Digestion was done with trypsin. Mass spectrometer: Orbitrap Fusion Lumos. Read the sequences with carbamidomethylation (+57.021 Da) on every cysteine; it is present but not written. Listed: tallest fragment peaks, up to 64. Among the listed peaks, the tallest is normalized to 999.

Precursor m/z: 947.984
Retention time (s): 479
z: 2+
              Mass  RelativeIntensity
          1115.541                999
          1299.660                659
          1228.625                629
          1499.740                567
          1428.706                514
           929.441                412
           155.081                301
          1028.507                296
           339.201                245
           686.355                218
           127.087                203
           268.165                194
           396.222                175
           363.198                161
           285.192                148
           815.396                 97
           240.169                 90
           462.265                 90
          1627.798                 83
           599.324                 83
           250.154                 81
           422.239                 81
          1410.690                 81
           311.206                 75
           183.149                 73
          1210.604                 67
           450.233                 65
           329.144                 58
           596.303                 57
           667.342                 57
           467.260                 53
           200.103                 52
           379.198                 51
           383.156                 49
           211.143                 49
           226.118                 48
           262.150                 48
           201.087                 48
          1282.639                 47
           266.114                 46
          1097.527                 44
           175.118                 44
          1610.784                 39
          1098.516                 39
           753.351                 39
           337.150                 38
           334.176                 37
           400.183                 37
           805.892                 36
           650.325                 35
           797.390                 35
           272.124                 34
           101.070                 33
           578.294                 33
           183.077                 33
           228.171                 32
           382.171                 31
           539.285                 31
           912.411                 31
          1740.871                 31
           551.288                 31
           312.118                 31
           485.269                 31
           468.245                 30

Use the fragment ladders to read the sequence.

Charge 2+ and m/z 947.984 put the neutral mass of the precursor at 1893.953 Da.

From the C-terminus, the y series, with water plus one proton (19.018) as its origin:
y1 175.118: +156.100 = R
y2 262.150: +87.032 = S
y3 363.198: +101.048 = T
y4 462.265: +99.067 = V
y5 599.324: +137.059 = H
y6 686.355: +87.031 = S
y7 815.396: +129.041 = E
y8 929.441: +114.045 = N
y9 1028.507: +99.066 = V
y10 1115.541: +87.034 = S
y11 1228.625: +113.084 = L/I
y12 1299.660: +71.035 = A
y13 1428.706: +129.046 = E
y14 1499.740: +71.034 = A
y15 1627.798: +128.058 = Q
y16 1740.871: +113.073 = L/I
Intact peptide (MH+) less the final y ion: 154.09 = possibly G + P (order not shown)

b series | from N-terminus | start H+ (1.007):
b2 155.081: +154.074 = possibly G + P (order not shown)
b3 268.165: +113.084 = L/I
b4 396.222: +128.057 = Q
b5 467.260: +71.038 = A
b6 596.303: +129.043 = E
b7 667.342: +71.039 = A

Partial sequence: {154.074}LQAEALSVNESHVTSR. Mass does not tell L from I, so L stands for either.

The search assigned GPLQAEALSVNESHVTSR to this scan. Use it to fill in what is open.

GP weighs 154.074, for the gap of 154.074.
Its calculated mass is 1893.954 Da, and the precursor gives 1893.953.

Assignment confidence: 0.99
Annotation:
101.070,immonium Q
127.087,a2+
155.081,b2+
175.118,y1+
183.077,internal AE-H2O
183.149,internal PL-CO
200.103,internal QA
201.087,internal AE
211.143,internal PL
240.169,a3+
250.154,b3-H2O+
262.150,y2+
268.165,b3+
272.124,internal AEA
329.144,internal QAE
339.201,internal PLQ
363.198,y3+
379.198,b4-NH3+
396.222,b4+
400.183,internal QAEA
450.233,b5-NH3+
462.265,y4+
467.260,b5+
539.285,internal PLQAE
578.294,b6-H2O+
596.303,b6+
599.324,y5+
667.342,b7+
686.355,y6+
797.390,y7-H2O+
805.892,y15-NH3++
815.396,y7+
912.411,y8-NH3+
929.441,y8+
1028.507,y9+
1097.527,y10-H2O+
1098.516,y10-NH3+
1115.541,y10+
1210.604,y11-H2O+
1228.625,y11+
1282.639,y12-NH3+
1299.660,y12+
1410.690,y13-H2O+
1428.706,y13+
1499.740,y14+
1610.784,y15-NH3+
1627.798,y15+
1740.871,y16+